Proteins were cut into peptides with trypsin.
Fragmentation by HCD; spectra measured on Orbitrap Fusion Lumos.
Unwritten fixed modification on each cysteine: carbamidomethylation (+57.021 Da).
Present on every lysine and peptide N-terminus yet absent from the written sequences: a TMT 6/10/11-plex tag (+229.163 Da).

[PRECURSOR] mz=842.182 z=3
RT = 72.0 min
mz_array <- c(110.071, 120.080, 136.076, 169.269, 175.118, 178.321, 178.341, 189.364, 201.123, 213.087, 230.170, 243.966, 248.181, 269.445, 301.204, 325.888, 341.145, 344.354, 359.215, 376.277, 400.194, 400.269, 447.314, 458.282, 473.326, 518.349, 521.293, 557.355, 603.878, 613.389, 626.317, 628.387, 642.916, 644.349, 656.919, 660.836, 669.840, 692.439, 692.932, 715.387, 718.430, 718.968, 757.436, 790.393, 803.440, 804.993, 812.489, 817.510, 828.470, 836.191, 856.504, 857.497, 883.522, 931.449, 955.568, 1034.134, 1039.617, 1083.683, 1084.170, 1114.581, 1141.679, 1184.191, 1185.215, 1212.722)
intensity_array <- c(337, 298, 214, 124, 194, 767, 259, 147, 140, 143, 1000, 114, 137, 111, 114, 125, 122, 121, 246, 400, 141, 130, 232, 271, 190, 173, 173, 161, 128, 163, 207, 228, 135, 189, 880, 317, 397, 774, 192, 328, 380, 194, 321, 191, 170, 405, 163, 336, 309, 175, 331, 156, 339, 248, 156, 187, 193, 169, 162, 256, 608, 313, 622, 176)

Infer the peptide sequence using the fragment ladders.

The neutral mass is 2523.524 Da for the 3+ precursor at m/z 842.182.

With water plus a proton (19.018) as the starting point, the y ladder from the C-terminus reads:
y1 376.277: +357.259 = K(+229.16)
y2 447.314: +71.037 = A
y3 518.349: +71.035 = A
y5 718.430: +200.081 = tentatively A + E, order unknown
y6 817.510: +99.080 = V
y? 1141.679: +324.169 = a stretch of undetermined residues
y? 1212.722: +71.043 = A
What remains between the final y ion and the whole peptide (MH+)? 1311.81 = a stretch of undetermined residues

Start at 1.007 (a proton) and follow the b series from the N-terminus:
b1 359.215: +358.208 = E with the terminal +229.16
b2 458.282: +99.067 = V
b3 557.355: +99.073 = V
b4 628.387: +71.032 = A
b5 757.436: +129.049 = E
b6 856.504: +99.068 = V
b7 955.568: +99.064 = V

The complement of y 1212.722 lies 357.25 from b 955.568: K(+229.16)

From these steps alone: EVVAEVVKA[gap 324.169]V[gap 200.081]AAK.

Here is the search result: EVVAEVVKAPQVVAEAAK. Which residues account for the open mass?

324.169: PQV, 324.180 by calculation
200.081: AE, 200.080 by calculation
Whole peptide: calculated 2523.524 Da, measured 2523.524.

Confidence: 99%
Ion assignments:
- intact tag, 230.170
- b1, 359.215
- y1, 376.277
- y2, 447.314
- b2, 458.282
- y3, 518.349
- b3, 557.355
- b4, 628.387
- b8++, 656.919
- b9++, 692.439
- y5, 718.430
- b5, 757.436
- b11++, 804.993
- y6, 817.510
- parent-H2O+++, 836.191
- b6, 856.504
- b7, 955.568
- y16++, 1034.134
- b16++, 1039.617
- y17++, 1083.683
- y9, 1141.679
- y10, 1212.722